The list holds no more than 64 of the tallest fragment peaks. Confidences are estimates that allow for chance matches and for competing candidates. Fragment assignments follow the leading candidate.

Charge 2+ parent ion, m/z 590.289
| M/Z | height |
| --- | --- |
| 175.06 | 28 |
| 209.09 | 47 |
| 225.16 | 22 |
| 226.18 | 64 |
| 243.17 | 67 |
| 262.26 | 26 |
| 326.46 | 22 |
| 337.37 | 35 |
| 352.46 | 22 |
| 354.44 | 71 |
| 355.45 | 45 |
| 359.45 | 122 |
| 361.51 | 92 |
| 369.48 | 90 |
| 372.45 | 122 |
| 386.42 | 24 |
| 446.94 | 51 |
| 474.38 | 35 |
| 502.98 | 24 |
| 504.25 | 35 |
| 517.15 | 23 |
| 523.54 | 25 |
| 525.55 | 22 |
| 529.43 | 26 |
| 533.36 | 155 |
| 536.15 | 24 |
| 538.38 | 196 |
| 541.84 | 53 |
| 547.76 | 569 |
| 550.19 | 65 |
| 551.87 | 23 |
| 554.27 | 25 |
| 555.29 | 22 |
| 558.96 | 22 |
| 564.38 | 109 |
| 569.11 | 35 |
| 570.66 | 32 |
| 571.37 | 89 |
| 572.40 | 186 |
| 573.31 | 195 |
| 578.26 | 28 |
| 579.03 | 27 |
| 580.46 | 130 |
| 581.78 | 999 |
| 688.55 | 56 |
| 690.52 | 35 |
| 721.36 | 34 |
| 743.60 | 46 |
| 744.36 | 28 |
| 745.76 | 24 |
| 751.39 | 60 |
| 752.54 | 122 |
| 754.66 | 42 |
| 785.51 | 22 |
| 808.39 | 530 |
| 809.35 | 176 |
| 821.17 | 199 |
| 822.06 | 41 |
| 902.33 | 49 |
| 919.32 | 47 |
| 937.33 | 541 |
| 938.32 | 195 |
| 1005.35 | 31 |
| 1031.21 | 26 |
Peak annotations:
* 175.06 = y1
* 359.45 = y3
* 474.38 = y4
* 751.39 = y6
* 808.39 = y7
* 937.33 = y8
* 533.36 = y9^2+
* 243.17 = b2
* 372.45 = b3
* 821.17 = b7
* 1005.35 = b9
* 571.37 = y5-NH3
* 225.16 = b2-H2O
* 226.18 = b2-NH3
* 564.38 = a5
* 581.78 = precursor-H2O^2+
* 809.35 = y7 isotope
* 822.06 = b7 isotope
* 938.32 = y8 isotope
Likeliest peptide: NKEGYNDAIR, probability 99%
Modified residues: none; Elemental formula: C49H78N16O18; Calculated mass: 1178.5680 Da; Matched intensity: 56%; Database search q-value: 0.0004; Species: Bemisia tabaci; Neutral mass: 1178.563 Da

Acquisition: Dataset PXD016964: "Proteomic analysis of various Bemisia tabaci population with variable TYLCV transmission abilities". The sample was obtained from Bemisia tabaci. Adults ground in liquid nitrogen, TCA-acetone precipitation, urea solubilisation, DTT reduction, MMTS blocking, trypsin digestion, SPE desalting; nanoLC C18 on LTQ Orbitrap Velos, top-10 DDA, triplicate injections with blanks. Sample conditions: material: whole adult insects; medium: cotton seedlings. Digestion: trypsin. The peptides were measured on LTQ Orbitrap Velos. Fragment masses are of low resolution, good to about 0.5 m/z.